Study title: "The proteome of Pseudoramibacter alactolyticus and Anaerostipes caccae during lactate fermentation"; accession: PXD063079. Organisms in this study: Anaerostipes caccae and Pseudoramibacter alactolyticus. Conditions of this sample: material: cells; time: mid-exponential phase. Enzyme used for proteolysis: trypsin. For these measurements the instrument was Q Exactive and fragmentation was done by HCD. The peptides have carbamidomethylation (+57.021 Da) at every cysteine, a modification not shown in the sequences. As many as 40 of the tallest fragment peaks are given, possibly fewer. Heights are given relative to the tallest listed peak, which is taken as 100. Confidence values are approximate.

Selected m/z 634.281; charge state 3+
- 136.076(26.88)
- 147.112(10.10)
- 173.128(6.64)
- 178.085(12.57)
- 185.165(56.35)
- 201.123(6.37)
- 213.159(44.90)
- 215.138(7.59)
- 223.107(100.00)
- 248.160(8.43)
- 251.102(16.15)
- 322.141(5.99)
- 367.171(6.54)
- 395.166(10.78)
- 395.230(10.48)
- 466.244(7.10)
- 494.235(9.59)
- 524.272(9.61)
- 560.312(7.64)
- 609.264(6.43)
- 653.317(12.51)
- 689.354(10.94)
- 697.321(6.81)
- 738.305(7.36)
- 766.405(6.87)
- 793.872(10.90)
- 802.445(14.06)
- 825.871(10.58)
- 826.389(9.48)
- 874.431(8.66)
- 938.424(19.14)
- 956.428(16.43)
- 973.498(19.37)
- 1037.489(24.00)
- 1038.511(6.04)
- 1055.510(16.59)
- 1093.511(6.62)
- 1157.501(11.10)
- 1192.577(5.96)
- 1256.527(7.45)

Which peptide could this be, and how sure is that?
SYAADHVDEM(+15.99)IEEFTK - 99%

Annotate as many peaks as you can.
- y1, 147.112
- y2, 248.160
- y3, 395.230
- y4, 524.272
- y5, 653.317
- y6, 766.405
- y9, 1157.501
- y11++, 697.321
- y14++, 825.871
- b2, 251.102
- b3, 322.141
- y9-CH4SO, 1093.511
- y10-CH4SO, 1192.577
- y14-CH4SO++, 793.872
- a2, 223.107
- int(AADH), 395.166
- imm. Y, 136.076

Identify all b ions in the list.
b2 and b3.

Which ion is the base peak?
That's a2 at m/z 223.107, in other words the first 2 residues (SY), charge 1+, minus CO.